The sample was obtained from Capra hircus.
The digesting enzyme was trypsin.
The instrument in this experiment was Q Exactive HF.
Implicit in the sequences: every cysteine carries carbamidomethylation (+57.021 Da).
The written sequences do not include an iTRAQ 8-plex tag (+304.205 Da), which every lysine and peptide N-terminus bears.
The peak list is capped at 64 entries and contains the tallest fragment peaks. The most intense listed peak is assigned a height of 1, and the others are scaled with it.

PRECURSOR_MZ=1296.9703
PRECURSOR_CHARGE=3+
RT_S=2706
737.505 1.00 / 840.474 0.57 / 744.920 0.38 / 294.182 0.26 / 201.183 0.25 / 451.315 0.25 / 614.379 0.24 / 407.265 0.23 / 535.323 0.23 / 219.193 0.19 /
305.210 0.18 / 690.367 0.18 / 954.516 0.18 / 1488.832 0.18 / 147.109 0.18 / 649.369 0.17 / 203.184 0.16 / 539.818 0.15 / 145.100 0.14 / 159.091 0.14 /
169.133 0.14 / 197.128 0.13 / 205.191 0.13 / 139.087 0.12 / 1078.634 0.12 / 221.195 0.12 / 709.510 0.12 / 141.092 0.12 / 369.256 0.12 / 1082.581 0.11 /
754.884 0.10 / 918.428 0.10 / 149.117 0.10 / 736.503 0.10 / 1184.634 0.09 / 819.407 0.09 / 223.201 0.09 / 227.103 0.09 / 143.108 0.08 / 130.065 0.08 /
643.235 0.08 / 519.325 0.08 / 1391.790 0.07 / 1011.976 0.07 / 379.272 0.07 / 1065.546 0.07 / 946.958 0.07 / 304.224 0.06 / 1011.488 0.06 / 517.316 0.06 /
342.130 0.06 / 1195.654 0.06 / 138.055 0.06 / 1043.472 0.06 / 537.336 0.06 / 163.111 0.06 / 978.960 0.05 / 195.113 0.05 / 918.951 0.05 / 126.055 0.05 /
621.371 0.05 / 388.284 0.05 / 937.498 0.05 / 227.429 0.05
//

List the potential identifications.
KPEDWDEEM(+15.99)DGEWEPPVIQNPEYK
Certainty: confident, 99%

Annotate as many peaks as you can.
b1 = 737.51, y4 = 840.47, y10++ = 744.92, int(PPV) = 294.18, y1 = 451.32, y2 = 614.38, int(PPVI) = 407.27, int(PPVIQ) = 535.32, tag ion = 305.21, b6++ = 690.37, y5 = 954.52, y10 = 1488.83, b4++ = 539.82, imm W = 159.09, int(PV-CO) = 169.13, int(PV) = 197.13, b4 = 1078.63, a1 = 709.51, b1++ = 369.26, y6 = 1082.58, b7++ = 754.88, b8++ = 819.41, int(PE) = 227.10, int(PEDWD) = 643.24, y9 = 1391.79, y6-NH3 = 1065.55, int(PED) = 342.13, y7 = 1195.65, b12++ = 1043.47, b11++ = 978.96, int(PP) = 195.11, y5-NH3 = 937.50

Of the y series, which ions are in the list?
y1, y2, y4, y5, y6, y7, y9 and y10.

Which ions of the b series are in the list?
b1, b4, b6, b7, b8, b11 and b12.

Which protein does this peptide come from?
Calreticulin (CALR, A0A452FTJ0), residues 249 to 272; number of other genes with the same peptide: 1.